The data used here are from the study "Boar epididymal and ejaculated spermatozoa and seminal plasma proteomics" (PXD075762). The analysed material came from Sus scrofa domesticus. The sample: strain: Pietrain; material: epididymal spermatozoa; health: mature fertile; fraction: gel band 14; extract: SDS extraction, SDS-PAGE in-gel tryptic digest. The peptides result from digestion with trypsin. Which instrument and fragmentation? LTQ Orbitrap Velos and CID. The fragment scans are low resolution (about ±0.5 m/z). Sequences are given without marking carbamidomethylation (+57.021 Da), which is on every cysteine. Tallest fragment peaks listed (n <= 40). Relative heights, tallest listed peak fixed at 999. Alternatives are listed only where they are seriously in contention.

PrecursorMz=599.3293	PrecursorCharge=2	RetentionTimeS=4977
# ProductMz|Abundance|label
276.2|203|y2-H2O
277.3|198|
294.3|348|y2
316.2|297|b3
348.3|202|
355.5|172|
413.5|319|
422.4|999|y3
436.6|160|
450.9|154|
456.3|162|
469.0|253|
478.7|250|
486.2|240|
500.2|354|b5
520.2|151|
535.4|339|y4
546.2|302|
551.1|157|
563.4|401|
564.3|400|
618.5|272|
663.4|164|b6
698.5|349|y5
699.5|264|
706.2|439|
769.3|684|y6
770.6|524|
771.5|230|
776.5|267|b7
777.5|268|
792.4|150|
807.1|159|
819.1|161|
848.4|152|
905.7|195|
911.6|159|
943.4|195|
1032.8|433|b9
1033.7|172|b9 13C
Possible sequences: {"SDILAYLKQF": "99%"}
Mods: none; Monoisotopic mass: 1196.6441 Da; Backbone bonds with an ion: 7 of 9; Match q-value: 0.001; Taxon: Sus scrofa; Stretches of unproven order: S1-I3